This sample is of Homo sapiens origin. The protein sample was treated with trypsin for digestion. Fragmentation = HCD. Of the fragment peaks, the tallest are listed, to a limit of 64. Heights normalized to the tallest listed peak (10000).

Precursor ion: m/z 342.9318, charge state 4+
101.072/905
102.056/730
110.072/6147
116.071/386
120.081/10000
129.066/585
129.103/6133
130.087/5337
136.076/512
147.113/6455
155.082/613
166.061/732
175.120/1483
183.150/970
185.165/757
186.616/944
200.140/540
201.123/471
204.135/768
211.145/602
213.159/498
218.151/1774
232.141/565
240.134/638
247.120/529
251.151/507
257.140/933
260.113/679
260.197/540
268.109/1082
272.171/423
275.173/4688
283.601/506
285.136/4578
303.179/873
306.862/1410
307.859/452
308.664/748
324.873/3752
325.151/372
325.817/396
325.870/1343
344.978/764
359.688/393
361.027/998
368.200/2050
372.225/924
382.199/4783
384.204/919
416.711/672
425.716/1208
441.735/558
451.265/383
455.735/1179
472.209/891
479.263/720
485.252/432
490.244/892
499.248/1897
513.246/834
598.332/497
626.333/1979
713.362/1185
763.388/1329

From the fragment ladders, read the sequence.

The precursor at m/z 342.9318, charge 4+, has a neutral mass of 1367.698 Da.

The y ladder begins at 19.018 (water plus a proton) and is read from the C-terminus:
y1 147.113: +128.095 = K
y2 218.151: +71.038 = A
y3 275.173: +57.022 = G
y4 372.225: +97.052 = P
Spacing between the final y ion and MH+: 996.48 = a gap that this step does not resolve

Reading from the N-terminal end, the b series starts at a proton (1.007):
b2 285.136: +284.129 = a gap that fits F + H (order open)
b3 384.204: +99.068 = V
b4 513.246: +129.042 = E
b5 626.333: +113.087 = L/I
b6 763.388: +137.055 = H

Across the two ladders, b 763.388 to the complement of y 372.225: 234.10 = a gap that fits A + Y, or F + S, or H + P (order open)

Result: [gap 284.129]VELH[gap 234.10]PGAK, incomplete where a mass is shown. L stands for leucine or isoleucine, which have the same mass.

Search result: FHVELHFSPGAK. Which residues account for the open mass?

284.129: FH, 284.127 by calculation
234.10: FS, 234.100 by calculation
Calculated mass 1367.699 Da; observed 1367.698 Da.

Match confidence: 99%
Ions assigned: immonium F = 120.081; y1 = 147.113; immonium H = 110.072; y1-H2O = 129.103; y1-NH3 = 130.087; b6++ = 382.199; y3 = 275.173; b2 = 285.136; b5 = 626.333; b8++ = 499.248; y2 = 218.151; b6 = 763.388; b7++ = 455.735; y4++ = 186.616; a2 = 257.140; y4 = 372.225; b3 = 384.204; internal GA-CO = 101.072; b8-H2O++ = 490.244; b4 = 513.246; immonium E = 102.056; internal HVEL = 479.263; internal PG = 155.082; internal GA = 129.066; y2-H2O = 200.140; internal LH = 251.151; a5 = 598.332; y2-NH3 = 201.123; a4 = 485.252